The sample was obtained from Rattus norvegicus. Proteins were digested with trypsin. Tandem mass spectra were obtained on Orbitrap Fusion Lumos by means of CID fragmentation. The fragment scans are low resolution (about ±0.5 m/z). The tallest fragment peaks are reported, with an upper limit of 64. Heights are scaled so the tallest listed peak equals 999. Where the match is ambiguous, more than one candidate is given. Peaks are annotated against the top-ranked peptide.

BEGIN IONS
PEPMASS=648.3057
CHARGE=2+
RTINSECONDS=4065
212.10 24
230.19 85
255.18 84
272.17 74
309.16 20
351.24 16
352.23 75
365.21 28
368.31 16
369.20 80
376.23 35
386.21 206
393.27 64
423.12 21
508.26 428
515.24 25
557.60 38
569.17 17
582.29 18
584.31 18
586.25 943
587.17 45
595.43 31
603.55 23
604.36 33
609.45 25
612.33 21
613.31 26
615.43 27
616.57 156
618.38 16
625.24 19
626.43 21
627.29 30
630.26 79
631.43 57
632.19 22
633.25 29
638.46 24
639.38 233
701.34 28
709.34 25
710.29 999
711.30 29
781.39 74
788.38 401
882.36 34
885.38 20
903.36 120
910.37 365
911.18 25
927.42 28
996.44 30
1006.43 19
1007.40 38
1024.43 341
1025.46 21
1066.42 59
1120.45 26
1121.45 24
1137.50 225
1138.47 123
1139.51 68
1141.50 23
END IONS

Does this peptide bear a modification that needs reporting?
Yes. On the peptide: a TMT 6/10/11-plex tag on the N-terminus.

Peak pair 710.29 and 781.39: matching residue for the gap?
A residue mass of 71.04, that of alanine (A), matches the observed gap of 71.10.

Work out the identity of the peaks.
272.17 y2+ | 386.21 y3+ | 515.24 y4+ | 586.25 y5+ | 701.34 y6+ | 788.38 y7+ | 903.36 y8+ | 393.27 b1+ | 508.26 b2+ | 595.43 b3+ | 710.29 b4+ | 781.39 b5+ | 910.37 b6+ | 1024.43 b7+ | 1121.45 b8+ | 255.18 y2-NH3+ | 369.20 y3-NH3+ | 885.38 y8-H2O+ | 1006.43 b7-H2O+ | 1007.40 b7-NH3+ | 365.21 a1+ | 882.36 a6+ | 996.44 a7+ | 639.38 parent-H2O++ | 587.17 y5+ 13C | 711.30 b4+ 13C | 911.18 b6+ 13C | 1025.46 b7+ 13C

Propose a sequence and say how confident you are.
[TMT6plex]-YDSDAENPR (confident)

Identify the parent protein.
Class I histocompatibility antigen, Non-RT1.A alpha-1 chain (RT1-Aw2, P15978), residues 60 to 68 (not unique: other genes encoding it, 36).

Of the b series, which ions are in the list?
b1, b2, b3, b4, b5, b6, b7 and b8.

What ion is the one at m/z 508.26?
Ion: b2+. m/z: 508.26. Corresponds to the first 2 residues (YD), charge 1+.